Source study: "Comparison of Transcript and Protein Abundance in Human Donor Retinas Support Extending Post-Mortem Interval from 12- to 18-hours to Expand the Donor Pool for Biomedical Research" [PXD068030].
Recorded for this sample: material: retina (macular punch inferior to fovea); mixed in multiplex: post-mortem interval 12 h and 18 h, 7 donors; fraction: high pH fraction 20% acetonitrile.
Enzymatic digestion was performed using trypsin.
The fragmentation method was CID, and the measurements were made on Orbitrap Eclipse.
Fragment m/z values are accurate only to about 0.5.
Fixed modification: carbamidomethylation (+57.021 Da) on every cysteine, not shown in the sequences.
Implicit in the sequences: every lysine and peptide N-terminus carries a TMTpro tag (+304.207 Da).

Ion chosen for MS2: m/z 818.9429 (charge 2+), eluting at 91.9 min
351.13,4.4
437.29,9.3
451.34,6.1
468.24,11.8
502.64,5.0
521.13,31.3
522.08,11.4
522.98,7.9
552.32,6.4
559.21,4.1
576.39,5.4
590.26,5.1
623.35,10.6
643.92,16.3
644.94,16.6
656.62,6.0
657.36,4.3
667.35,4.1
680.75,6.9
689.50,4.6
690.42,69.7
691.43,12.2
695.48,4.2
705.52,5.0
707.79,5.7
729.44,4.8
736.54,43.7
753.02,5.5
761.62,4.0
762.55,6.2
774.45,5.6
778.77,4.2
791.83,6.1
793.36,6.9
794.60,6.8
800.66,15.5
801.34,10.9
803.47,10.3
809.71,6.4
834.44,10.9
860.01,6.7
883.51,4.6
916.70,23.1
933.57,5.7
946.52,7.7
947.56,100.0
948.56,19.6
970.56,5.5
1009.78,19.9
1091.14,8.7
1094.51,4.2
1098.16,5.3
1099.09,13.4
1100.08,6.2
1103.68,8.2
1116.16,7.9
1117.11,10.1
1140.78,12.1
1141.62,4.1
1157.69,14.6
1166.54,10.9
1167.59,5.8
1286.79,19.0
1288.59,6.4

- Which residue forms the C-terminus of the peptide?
  Phenylalanine, symbol F.

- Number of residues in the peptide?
  12 residues in total.

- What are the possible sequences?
  SLAEELPLEQGF, confident

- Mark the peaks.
  y3 351.13, b3 576.39, y6 690.42, y6 M+1 691.43, b4 705.52, y7 803.47, b5 834.44, b6 947.56, b6 M+1 948.56, b8 1157.69, b9 1286.79

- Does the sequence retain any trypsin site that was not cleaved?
  Missed sites: 0.

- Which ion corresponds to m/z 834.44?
  m/z 834.44 is assigned as b5, that is, the first 5 residues (SLAEE), charge 1+.

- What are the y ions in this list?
  y3, y6 and y7.

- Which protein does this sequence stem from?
  1-phosphatidylinositol 4,5-bisphosphate phosphodiesterase delta-4 (PLCD4, Q9BRC7), residues 80 to 91.